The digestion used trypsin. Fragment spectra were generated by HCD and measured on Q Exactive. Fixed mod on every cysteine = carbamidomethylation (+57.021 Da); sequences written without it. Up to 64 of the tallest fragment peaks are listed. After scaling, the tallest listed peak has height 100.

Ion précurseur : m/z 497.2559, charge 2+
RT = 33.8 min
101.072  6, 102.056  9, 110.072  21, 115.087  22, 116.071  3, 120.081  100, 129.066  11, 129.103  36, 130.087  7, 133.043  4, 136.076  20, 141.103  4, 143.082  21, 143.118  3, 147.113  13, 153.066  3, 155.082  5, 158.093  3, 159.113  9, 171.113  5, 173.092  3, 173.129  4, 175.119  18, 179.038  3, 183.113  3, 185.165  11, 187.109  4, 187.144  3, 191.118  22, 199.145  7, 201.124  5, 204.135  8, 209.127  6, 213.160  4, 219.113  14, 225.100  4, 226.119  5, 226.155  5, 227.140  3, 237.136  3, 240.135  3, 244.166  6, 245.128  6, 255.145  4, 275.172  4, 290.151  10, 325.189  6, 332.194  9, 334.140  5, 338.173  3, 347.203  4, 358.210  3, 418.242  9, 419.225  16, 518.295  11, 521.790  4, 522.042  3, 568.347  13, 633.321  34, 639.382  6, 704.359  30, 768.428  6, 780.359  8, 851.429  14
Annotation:
147.113 → y1 +K
204.135 → y2 +G
275.172 → y3 +A
332.194 → y4 +G
419.225 → y5 +S
518.295 → y6 +V
633.321 → y7 +D
704.359 → y8 +A
851.429 → y9 +F
143.082 → b2 +AA
290.151 → b3 +F
129.103 → y1-18
130.087 → y1-17
187.109 → y2-17
115.087 → a2
101.072 → int(GA-28)
129.066 → int(GA)
191.118 → int(AF-28)
219.113 → int(AF)
334.140 → int(FAD)
120.081 → Imm-F
Best match: AAFADVSGAGK - 99%
Formula: C43H68N12O15; Precursor mass error: +4.6 ppm; Matched intensity: 60%; Cleavages seen: 9 of 10; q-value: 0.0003; Neutral mass: 992.497 Da